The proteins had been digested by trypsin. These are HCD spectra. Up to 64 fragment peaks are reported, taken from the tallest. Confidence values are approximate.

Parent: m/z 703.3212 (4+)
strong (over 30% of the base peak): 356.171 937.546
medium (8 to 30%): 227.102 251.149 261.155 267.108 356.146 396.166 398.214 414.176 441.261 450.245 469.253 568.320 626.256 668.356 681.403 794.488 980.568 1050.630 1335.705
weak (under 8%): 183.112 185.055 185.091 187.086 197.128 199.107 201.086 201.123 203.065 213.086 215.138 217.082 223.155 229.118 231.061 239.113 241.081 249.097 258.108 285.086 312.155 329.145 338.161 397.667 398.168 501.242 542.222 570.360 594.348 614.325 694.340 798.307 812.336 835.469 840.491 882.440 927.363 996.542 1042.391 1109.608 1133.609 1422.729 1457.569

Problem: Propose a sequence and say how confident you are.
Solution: HEFPDWDDSGTTSPEEWILVAHNK (confidence 0.99)

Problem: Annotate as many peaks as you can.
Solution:
int. DS-H2O 185.055
int. SP 185.091
int. PE-CO 199.107
int. DS 203.065
int. PD 213.086
int. PE 227.102
int. DD 231.061
a2 239.113
b2-H2O 249.097
y2 261.155
b2 267.108
int. PEE 356.146
b3-H2O 396.166
b6-H2O++ 397.667
y3 398.214
b3 414.176
y4 469.253
int. PEEW 542.222
y5 568.320
b5 626.256
y11++ 668.356
y6 681.403
y7 794.488
b6 812.336
b7 927.363
y8 980.568
b8 1042.391
y9 1109.608
y11 1335.705
y12 1422.729
b13-H2O 1457.569
Apparently also in the isolation window: FAHLPLLLNPDR [z=2] - b3 356.171, y4 501.242, y5 614.325, y7 840.491, y8 937.546, y9 1050.630